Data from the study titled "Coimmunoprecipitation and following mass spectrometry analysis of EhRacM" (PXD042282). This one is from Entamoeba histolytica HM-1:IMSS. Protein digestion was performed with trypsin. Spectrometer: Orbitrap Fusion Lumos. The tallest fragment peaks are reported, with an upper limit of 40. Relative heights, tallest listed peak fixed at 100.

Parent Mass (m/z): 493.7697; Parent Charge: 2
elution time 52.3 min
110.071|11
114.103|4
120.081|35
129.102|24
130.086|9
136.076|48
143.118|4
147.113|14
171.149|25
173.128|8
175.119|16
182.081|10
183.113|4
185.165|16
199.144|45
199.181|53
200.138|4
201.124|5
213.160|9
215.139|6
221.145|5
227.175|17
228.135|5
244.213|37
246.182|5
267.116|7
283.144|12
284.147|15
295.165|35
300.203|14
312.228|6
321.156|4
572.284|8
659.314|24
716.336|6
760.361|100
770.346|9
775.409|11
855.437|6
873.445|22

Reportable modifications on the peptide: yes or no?
No modification to report.

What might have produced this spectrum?
ILTSSFYR - secure, 99%

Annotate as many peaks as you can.
ion	m/z
y1 +R	175.119
y4 +SFY	572.284
y5 +S	659.314
y6 +T	760.361
y7 +L	873.445
b2 +IL	227.175
y2-NH3	321.156
y7-H2O	855.437
a2	199.181
int LT	215.139
F immonium	120.081
Y immonium	136.076